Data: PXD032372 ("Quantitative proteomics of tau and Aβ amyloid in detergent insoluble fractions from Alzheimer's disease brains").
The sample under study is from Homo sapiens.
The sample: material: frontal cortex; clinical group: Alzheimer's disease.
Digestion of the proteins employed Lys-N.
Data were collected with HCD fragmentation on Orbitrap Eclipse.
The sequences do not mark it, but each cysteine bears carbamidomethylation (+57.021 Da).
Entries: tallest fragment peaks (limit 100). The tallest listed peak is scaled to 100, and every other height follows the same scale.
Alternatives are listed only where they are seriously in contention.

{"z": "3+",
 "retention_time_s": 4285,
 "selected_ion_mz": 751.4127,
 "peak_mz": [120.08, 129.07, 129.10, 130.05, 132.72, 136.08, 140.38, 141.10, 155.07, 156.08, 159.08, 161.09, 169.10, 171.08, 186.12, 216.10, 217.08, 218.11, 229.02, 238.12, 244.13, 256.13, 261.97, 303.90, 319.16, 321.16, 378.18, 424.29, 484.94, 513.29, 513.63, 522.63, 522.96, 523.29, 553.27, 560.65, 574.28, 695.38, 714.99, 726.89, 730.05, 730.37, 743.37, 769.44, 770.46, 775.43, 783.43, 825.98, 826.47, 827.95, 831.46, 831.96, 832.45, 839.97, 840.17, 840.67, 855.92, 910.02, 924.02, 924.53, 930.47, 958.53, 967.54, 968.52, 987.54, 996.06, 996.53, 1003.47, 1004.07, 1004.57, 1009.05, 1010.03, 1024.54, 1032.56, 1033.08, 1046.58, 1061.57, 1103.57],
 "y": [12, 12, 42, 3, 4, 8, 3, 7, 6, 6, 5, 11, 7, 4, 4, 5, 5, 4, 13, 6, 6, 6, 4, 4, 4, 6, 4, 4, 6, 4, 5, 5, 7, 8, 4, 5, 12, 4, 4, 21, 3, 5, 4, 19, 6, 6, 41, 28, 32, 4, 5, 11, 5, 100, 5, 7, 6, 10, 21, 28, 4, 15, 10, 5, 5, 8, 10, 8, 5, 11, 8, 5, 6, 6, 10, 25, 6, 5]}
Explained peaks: 161.09 = y2 +AA, 218.11 = y3 +G, 319.16 = y4 +T, 574.28 = y7 +PAS, 186.12 = b2 +GK, 726.89 = b13++, 783.43 = b14++ +I, 839.97 = b15++ +I, 924.02 = b17++ +PA, 967.54 = b18++ +S, 1046.58 = b20++ +TG, 1024.54 = y11-H2O, 968.52 = y19-H2O++, 169.10 = b2-NH3, 141.10 = b3-H2O++, 831.46 = b15-NH3++, 958.53 = b18-H2O++, 1009.05 = b19-H2O++, 238.12 = internal-PAS-H2O, 256.13 = internal-PAS, 924.53 = b17++ M+1
Top hit: GKLWRDGRGALQNIIPASTGAA
Confidence: 85%
Also possible: none
PTMs: none
Molecular formula: C98H162N32O29
Mass error: -1.0 ppm
Observed mass: 2251.216 Da
Stretches of unproven order: G1-K2, L3-N13, P16-A17